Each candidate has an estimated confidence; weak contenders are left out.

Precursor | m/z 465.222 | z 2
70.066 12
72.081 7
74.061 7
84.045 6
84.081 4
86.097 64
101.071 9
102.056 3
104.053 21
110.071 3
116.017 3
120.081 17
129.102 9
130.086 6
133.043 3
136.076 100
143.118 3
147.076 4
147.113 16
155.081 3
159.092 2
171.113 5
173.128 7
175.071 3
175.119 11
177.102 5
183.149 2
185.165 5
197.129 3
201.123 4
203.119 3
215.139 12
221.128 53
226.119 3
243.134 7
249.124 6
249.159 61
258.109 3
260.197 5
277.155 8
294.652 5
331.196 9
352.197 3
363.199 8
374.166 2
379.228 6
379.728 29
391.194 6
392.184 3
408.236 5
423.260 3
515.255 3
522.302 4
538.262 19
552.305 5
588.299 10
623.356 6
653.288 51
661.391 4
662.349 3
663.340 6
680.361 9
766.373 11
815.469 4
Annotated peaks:
- 175.12: y_1
- 391.19: y_3
- 538.26: y_4
- 653.29: y_5
- 766.37: y_6
- 277.16: b_2
- 392.18: b_3
- 249.16: a_2
- 84.05: imm(E-18)
- 86.10: imm(L/I)
- 102.06: imm(E)
- 120.08: imm(F)
- 136.08: imm(Y)
Leading candidate: YLDFSER, 98%
Mods: none
Explained intensity: 50%
Organism: Psylliodes chrysocephalus
Measured neutral mass: 928.429 Da

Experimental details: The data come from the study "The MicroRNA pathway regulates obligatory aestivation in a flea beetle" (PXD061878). The origin of the sample is Psylliodes chrysocephalus. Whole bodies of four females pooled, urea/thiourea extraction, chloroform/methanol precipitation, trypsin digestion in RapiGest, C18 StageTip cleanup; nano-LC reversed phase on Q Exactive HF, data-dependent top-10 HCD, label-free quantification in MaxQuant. Protease: trypsin. The data were collected using HCD fragmentation.